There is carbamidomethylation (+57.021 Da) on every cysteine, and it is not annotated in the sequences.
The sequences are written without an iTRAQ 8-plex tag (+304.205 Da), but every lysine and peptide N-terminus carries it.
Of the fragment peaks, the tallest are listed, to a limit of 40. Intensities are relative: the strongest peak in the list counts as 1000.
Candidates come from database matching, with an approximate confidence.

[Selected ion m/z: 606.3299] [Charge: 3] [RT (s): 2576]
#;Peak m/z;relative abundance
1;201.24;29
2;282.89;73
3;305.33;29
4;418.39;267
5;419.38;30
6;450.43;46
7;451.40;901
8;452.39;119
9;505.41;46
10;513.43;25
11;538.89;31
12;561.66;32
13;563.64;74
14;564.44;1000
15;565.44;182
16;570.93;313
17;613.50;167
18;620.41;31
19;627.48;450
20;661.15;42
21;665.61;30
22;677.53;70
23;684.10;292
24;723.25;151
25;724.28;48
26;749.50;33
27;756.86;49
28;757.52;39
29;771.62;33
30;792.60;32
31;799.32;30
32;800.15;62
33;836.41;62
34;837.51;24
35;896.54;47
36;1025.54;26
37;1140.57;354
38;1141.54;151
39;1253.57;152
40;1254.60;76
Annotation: {"282.89": "y2 2+", "418.39": "b1", "419.38": "b1 iso1", "451.40": "y1", "452.39": "y1 iso1", "505.41": "b2", "513.43": "b6 2+", "564.44": "y2", "565.44": "y2 iso1", "570.93": "b7 2+", "620.41": "b3", "627.48": "b8 2+", "677.53": "y3", "684.10": "b9 2+", "749.50": "b4", "792.60": "y4", "896.54": "b5", "1025.54": "b6", "1140.57": "b7", "1141.54": "b7 iso1", "1253.57": "b8", "1254.60": "b8 iso1"}
Leading candidate: ISDEM(ox)EDIIK (prob. 99%)
Mods: oxidation on M5; Chemical formula: C64[13C]14H133N17[15N]2O27S; Precursor error: -3.9 ppm; Explained intensity: 83%; Bonds covered: 9 of 9; Residues the ladder does not order: none

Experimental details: The sample is from Rattus rattus. Conditions of this sample: material: INS-1E insulinoma cells; strain: INS-1E. The digestion used trypsin. MS2 spectra: CID, acquired on LTQ Orbitrap Velos. Fragments were measured at unit resolution, so match them within 0.5 m/z.